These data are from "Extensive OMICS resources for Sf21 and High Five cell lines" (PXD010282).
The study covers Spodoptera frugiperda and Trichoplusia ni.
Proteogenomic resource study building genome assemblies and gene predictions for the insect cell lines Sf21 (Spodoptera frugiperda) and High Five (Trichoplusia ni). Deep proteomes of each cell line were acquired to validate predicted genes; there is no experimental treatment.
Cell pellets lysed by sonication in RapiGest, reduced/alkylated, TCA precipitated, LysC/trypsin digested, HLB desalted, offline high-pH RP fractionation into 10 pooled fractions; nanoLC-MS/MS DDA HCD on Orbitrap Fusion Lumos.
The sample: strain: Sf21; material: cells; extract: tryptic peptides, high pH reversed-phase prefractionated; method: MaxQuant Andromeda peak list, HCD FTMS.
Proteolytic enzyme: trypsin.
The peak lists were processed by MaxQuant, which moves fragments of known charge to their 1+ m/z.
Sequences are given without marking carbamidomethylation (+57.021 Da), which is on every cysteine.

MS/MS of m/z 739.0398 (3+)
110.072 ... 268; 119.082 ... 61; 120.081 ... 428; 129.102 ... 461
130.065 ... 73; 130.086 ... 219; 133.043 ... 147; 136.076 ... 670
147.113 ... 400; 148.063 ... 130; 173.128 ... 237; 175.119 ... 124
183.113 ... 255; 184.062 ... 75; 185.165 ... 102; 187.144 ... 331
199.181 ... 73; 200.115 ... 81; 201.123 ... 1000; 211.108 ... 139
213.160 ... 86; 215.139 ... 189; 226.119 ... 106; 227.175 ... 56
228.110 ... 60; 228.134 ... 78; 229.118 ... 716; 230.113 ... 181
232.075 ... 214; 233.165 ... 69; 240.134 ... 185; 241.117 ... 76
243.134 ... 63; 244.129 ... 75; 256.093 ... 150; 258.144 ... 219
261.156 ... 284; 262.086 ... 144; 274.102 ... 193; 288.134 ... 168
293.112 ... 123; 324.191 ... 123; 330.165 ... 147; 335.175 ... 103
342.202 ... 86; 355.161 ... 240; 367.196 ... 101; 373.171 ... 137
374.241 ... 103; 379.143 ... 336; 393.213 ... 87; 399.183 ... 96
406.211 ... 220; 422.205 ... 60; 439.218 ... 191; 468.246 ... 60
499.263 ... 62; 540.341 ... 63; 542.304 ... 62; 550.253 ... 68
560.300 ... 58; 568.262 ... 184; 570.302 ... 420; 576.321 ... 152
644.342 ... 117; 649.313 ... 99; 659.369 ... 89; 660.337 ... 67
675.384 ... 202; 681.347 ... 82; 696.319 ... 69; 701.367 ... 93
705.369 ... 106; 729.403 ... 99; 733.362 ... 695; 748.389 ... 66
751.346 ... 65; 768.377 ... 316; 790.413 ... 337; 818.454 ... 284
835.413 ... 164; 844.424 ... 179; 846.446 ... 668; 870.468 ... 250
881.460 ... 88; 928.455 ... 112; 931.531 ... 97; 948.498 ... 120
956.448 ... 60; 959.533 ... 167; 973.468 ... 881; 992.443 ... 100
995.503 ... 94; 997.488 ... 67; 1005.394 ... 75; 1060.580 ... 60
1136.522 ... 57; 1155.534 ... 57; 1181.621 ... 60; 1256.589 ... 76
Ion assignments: [(120.081, "b2-NH3^2+"), (129.102, "y1-H2O"), (130.086, "y1-NH3"), (133.043, "imm C(cam)"), (136.076, "imm Y"), (147.113, "y1"), (211.108, "y3-H2O^2+"), (258.144, "y2-H2O"), (330.165, "internal-SLE"), (439.218, "y3"), (499.263, "b4"), (542.304, "a5"), (550.253, "y4-H2O"), (568.262, "y4"), (570.302, "b5"), (681.347, "y5"), (705.369, "a6"), (733.362, "b6"), (751.346, "y6-NH3"), (768.377, "y6"), (818.454, "a7"), (846.446, "b7"), (881.460, "y7"), (931.531, "a8"), (959.533, "b8"), (995.503, "y8"), (1060.580, "b9"), (1155.534, "y9"), (1256.589, "y10")]
Leading candidate: RVENAYILTCNISLEYEK (99%)
Mods: only the fixed ones; Molecular formula: C97H155N25O32S; Calculated mass: 2214.0991 Da; Stretches of unproven order: R1-N4, Y16-E17